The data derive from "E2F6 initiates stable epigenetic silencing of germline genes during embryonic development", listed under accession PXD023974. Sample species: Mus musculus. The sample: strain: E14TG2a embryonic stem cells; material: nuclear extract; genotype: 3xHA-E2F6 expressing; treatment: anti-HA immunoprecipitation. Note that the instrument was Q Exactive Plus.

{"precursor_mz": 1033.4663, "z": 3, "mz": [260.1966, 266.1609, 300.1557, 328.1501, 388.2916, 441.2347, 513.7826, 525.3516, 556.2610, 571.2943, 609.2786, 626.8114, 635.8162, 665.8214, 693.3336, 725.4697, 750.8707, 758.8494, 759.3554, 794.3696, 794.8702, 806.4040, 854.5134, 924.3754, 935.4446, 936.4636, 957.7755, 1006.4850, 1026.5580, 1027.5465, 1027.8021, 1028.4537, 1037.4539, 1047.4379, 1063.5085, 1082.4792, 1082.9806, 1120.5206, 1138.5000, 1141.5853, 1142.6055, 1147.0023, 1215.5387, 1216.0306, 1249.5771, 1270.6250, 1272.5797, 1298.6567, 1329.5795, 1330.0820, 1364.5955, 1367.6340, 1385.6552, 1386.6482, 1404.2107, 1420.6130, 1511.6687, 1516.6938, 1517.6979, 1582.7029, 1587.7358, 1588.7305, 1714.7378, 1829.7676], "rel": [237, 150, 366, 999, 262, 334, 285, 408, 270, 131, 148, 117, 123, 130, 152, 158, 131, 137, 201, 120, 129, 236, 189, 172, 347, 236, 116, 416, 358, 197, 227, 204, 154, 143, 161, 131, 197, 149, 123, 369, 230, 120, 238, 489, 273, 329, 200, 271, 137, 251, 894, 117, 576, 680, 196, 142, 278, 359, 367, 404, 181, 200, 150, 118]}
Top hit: [Acetyl]-ADVLDLHEAGGEDFAMDEDGDESIHKLK, probability 99%
PTMs: acetylation on the N-terminus
Chemical formula: C131H200N34O51S
Explained intensity: 85%
Cleavages seen: 22 of 27
Source protein: RNA-binding protein 8A (Rbm8a, Q9CWZ3)
Protein positions: 2-29
Taxon: Mus musculus
Labelled peaks:
328.1501: b3
1364.5955: b13
1386.6482: y12 isotope
1385.6552: y12
1216.0306: y22++ isotope
1006.4850: b9
525.3516: y4
1582.7029: b15
1141.5853: y10
1517.6979: y13 isotope
300.1557: a3
1516.6938: y13
1026.5580: y9
935.4446: b8
441.2347: b4
1270.6250: y11
513.7826: y9++
1511.6687: b14
1249.5771: b12
556.2610: b5
388.2916: y3
1330.0820: y24++ isotope
1215.5387: y22++
260.1966: y2
936.4636: b8 isotope
806.4040: b7
1142.6055: y10 isotope
1027.8021: precursor-NH3+++
759.3554: y13++ isotope
1588.7305: y14 isotope
1082.9806: y20++ isotope
1027.5465: y9 isotope
854.5134: y7
1587.7358: y14
1063.5085: b10
725.4697: y6
693.3336: y12++
266.1609: HK internal
1120.5206: b11
1329.5795: y24++
758.8494: y13++
1082.4792: y20++
571.2943: y10++
794.8702: y14++ isotope
635.8162: y11++
794.3696: y14++
1147.0023: y21++
1367.6340: y12-H2O
626.8114: y11-H2O++